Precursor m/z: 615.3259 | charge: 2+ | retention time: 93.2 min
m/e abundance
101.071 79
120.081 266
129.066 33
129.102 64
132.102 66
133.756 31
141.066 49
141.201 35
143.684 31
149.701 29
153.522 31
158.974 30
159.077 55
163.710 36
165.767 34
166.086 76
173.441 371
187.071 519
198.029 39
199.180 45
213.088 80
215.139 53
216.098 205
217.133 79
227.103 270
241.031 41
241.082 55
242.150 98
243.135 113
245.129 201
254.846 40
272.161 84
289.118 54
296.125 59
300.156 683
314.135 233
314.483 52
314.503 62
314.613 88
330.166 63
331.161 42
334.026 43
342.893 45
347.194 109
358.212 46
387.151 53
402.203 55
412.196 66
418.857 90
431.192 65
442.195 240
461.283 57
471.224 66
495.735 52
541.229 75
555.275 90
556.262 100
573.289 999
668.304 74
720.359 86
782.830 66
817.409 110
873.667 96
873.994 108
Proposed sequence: GEILPFPESQL
Match confidence: secure, 99%
Also possible: none found
PTMs: none
Theoretical neutral mass: 1228.6340 Da
Backbone bonds with an ion: 7 of 10
Species: Homo sapiens
Neutral mass: 1228.637 Da
Order taken from the database: G1-E2, P7-E8, S9-Q10
Assigned peaks:
y5+	573.289
b3+	300.156
b2+	187.071
int PE	227.103
imm(F)	120.081
int PESQ	442.195
int PES	314.135
int SQ	216.098
int PF	245.129
y2-NH3+	243.135
y7+	817.409
y3+	347.194
y5-NH3+	556.262
y2-H2O+	242.150
y5-H2O+	555.275
y6+	720.359
a3+	272.161
int PF-CO	217.133
imm(Q)	101.071
y1+	132.102
int PFPE	471.224
y3-NH3+	330.166
int PES-H2O	296.125
a2+	159.077
int LPF	358.212

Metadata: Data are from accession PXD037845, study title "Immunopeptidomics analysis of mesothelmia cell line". organism=Homo sapiens. Cryomilled cells lysed in IGEPAL buffer; HLA-I complexes captured with W6/32 antibody, eluted with 10% acetic acid, RP-HPLC fractionated into 48 fractions concatenated to 10; nanoLC C18 Orbitrap Fusion DDA, HCD, no enzyme. The peptides were analyzed without enzymatic digestion. For these measurements the instrument was Orbitrap Fusion.